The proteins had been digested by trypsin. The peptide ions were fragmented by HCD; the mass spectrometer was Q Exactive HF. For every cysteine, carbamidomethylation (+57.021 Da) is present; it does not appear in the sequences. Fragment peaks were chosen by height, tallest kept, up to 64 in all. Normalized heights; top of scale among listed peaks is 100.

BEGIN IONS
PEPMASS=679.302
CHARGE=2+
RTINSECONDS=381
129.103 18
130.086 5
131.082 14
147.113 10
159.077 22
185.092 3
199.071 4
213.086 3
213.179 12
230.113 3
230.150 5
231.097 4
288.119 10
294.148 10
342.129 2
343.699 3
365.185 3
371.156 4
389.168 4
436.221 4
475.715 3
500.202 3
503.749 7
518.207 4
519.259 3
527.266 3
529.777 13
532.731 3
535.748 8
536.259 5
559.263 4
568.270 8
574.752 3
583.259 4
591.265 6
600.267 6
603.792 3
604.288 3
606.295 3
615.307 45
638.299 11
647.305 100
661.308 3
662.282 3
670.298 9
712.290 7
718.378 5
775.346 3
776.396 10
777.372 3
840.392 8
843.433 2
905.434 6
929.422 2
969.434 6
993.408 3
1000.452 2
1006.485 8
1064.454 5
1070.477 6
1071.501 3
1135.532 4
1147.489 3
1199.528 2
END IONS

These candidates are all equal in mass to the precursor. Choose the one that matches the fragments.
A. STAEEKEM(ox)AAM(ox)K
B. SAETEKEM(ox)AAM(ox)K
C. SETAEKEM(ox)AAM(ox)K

Option B. Count of matched b and y ions: 14 for A, 20 for B and 14 for C.

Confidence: 99%
Ion assignments: 129.103: y1-H2O, 130.086: y1-NH3, 131.082: a2, 147.113: y1, 159.077: b2, 230.150: y2-CH4SO, 288.119: b3, 294.148: y2, 365.185: y3, 371.156: b4-H2O, 389.168: b4, 436.221: y4, 500.202: b5-H2O, 503.749: y9-CH4SO^2+, 518.207: b5, 519.259: y5-CH4SO, 532.731: b10^2+, 535.748: y9^2+, 568.270: y10-CH4SO^2+, 583.259: y5, 591.265: y10-H2O^2+, 600.267: y10^2+, 647.305: parent-CH4SO^2+, 670.298: parent-H2O^2+, 712.290: y6, 775.346: b7, 776.396: y7-CH4SO, 840.392: y7, 905.434: y8-CH4SO, 929.422: b9-CH4SO, 969.434: y8, 993.408: b9, 1000.452: b10-CH4SO, 1006.485: y9-CH4SO, 1064.454: b10, 1070.477: y9, 1135.532: y10-CH4SO, 1147.489: b11-CH4SO, 1199.528: y10